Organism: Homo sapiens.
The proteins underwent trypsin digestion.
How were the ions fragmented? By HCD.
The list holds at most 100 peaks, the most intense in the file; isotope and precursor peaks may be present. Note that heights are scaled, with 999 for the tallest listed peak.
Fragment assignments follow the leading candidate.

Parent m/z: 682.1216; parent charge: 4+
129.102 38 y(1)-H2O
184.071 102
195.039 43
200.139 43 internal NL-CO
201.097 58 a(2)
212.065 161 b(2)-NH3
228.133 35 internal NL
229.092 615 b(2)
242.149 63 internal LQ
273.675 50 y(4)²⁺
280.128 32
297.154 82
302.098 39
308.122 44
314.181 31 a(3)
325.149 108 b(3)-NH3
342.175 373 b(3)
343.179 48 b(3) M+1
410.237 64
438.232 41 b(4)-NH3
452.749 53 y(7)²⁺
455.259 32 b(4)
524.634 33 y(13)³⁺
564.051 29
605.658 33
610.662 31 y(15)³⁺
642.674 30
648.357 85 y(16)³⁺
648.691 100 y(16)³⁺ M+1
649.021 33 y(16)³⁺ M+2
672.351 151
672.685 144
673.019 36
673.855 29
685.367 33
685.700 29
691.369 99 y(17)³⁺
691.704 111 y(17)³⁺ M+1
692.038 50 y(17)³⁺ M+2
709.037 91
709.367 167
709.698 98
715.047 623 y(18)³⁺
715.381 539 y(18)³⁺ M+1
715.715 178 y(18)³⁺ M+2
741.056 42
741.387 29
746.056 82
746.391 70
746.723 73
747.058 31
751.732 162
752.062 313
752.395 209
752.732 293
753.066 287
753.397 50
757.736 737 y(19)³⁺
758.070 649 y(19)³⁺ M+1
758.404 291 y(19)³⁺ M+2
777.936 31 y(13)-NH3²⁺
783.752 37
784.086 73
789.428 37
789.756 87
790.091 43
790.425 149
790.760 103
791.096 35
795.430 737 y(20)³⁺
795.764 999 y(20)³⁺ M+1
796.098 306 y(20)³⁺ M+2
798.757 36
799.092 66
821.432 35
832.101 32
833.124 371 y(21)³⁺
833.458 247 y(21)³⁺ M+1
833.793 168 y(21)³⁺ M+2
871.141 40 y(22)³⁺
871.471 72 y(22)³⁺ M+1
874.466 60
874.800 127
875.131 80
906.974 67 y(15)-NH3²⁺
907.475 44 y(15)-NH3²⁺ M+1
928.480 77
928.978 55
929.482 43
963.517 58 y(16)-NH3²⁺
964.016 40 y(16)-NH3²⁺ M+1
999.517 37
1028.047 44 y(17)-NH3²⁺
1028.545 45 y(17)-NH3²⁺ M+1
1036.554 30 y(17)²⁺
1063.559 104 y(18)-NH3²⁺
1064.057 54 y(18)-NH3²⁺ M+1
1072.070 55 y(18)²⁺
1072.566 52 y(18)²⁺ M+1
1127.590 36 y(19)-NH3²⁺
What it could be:
#1 NNLLQAELEELRAVVEQTERSRK: 0.99
Mods: none
Share of listed intensity explained: 68%
Bonds covered: 11 of 22
Observed mass: 2724.457 Da
Residues whose order the peaks leave open: L11-E16, Q17-E19, R20-K23